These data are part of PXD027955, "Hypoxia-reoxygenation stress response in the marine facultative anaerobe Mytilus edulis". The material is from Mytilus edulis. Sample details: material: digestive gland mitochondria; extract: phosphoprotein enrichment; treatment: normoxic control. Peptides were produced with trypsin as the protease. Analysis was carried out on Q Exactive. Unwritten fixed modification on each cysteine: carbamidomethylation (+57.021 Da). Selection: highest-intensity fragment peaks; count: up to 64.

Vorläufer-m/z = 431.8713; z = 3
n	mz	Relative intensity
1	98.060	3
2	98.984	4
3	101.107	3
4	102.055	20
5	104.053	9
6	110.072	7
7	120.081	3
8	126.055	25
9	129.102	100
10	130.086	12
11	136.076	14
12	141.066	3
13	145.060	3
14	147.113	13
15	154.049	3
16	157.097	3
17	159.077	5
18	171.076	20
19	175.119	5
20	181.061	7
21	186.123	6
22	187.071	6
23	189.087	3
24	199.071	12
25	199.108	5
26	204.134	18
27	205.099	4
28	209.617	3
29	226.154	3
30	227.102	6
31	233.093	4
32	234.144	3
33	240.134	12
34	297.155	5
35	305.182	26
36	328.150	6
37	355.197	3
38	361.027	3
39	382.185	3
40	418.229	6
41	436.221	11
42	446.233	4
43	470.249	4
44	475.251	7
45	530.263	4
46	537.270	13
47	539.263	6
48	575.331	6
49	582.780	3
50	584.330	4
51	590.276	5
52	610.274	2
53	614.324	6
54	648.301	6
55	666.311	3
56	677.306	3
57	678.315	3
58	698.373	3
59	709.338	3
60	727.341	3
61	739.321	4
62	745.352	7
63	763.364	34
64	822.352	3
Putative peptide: ESGEKPETMTGK - almost certain, 99%
Modified residues: none | Molecular formula: C52H88N14O22S | Theoretical neutral mass: 1292.5918 Da | Intensity explained: 60% | Backbone bonds with an ion: 10 of 11 | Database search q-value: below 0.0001 | Protein: HM13 (MEDL_18272, A0A8S3RFK2) | Protein's organism: Mytilus edulis
Peak assignments: 101.11 imm. K; 102.06 a1; 104.05 imm. M; 129.10 y1-H2O; 130.09 y1-NH3; 147.11 y1; 186.12 y2-H2O; 189.09 a2; 199.07 b2-H2O; 204.13 y2; 305.18 y3; 328.15 int. PET; 355.20 int. EKP; 382.19 y7++; 436.22 y4; 446.23 y8++; 530.26 y10-H2O++; 537.27 y5; 539.26 y10++; 582.78 y11++; 648.30 y6-H2O; 666.31 y6; 739.32 b7-H2O; 745.35 y7-H2O; 763.36 y7